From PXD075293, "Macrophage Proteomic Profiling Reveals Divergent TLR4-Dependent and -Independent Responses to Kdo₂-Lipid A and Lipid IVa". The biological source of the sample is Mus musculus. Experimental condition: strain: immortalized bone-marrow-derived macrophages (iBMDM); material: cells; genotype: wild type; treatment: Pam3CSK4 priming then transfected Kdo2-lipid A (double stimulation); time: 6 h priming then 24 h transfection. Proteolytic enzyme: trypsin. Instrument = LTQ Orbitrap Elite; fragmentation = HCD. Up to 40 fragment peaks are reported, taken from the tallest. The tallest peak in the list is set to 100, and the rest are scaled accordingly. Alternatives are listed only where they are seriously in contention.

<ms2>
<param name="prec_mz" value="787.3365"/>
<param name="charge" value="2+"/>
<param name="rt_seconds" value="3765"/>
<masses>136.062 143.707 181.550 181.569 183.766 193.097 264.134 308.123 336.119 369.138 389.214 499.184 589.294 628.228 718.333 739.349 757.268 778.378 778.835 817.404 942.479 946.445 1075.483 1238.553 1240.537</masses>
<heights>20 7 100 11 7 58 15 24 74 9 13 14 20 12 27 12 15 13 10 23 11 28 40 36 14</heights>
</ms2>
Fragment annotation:
mz,ion
389.214,y4
589.294,y6
718.333,y7
817.404,y8
946.445,y9
1075.483,y10
1238.553,y11
336.119,b2
499.184,b3
628.228,b4
757.268,b5
193.097,a1
308.123,a2
Matches: {"[+57.0215]-YDYEEVEAEGANK": "likely, 70%", "another sequence or form": "unlikely, 30%"}
Observed mass: 1572.658 Da